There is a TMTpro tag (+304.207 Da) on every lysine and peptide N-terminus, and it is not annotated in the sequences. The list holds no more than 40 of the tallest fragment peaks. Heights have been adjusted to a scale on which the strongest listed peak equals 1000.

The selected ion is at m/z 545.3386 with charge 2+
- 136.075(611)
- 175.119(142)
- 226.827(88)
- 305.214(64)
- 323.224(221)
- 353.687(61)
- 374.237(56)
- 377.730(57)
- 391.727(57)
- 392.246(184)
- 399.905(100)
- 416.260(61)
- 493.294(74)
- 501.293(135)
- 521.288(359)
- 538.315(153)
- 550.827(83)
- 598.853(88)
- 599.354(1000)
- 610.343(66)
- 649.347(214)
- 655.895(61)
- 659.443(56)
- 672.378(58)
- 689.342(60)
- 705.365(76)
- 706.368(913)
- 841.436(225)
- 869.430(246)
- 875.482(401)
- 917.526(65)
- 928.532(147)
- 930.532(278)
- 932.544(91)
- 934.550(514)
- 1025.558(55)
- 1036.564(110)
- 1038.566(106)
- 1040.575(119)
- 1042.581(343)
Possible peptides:
1) LAGLNAAR | 0.70
2) LAGINAAR | 0.20
Mass alone cannot separate the I and L versions.
Neutral mass: 1088.663 Da
Fragment assignments, assuming the first: y1 (175.119) | y7 (672.378) | b4 (659.443) | intact tag (305.214)

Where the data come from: Digestion: trypsin. The instrument was Orbitrap Fusion Lumos.